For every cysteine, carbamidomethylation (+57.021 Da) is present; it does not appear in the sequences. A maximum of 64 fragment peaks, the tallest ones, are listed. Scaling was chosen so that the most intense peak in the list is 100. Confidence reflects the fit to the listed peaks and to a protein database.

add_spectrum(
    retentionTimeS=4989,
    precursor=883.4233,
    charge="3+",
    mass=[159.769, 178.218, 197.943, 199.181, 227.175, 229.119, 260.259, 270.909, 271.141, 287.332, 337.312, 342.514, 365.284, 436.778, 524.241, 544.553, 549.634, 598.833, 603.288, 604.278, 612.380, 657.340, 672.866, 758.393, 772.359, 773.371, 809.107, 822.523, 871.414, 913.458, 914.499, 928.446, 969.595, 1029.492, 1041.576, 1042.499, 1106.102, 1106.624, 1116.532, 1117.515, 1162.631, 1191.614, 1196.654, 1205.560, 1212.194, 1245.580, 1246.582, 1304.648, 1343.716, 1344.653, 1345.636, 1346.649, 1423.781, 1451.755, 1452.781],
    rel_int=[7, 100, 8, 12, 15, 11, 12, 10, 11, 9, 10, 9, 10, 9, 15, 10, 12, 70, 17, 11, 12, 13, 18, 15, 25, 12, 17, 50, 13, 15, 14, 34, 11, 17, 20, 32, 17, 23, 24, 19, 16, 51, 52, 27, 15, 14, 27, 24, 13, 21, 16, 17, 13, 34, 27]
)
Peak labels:
- y8, 928.446
- b9, 1042.499
- b10, 1205.560
- y6, 772.359
- b11, 1304.648
- y10, 1116.532
- y12, 1344.653
- y9, 1029.492
- b10++, 603.288
- b8, 913.458
- y4, 524.241
- y11, 1245.580
- y7, 871.414
Top hit: IK(gg)WGDAGAEYVVESTGVFTTM(ox)EK (almost certain, 99%)
Mods: a diglycine remnant of ubiquitin on K2 and oxidation on M21 | Theoretical neutral mass: 2647.2476 Da | Precursor error: +0.2 ppm | Explained intensity: 25% | Bonds covered: 11 of 22 | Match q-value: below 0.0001 | Taxon: Homo sapiens | Neutral mass: 2647.248 Da

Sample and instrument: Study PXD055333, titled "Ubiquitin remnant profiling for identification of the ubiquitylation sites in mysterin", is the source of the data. Material from Homo sapiens was analysed. Conditions of this sample: strain: HEK293T; material: cells; genotype: mysterin wild type overexpression; extract: K-ε-GG ubiquitin remnant peptide enrichment. Protease for the digest: trypsin. MS2 spectra: HCD, acquired on Orbitrap Fusion Lumos.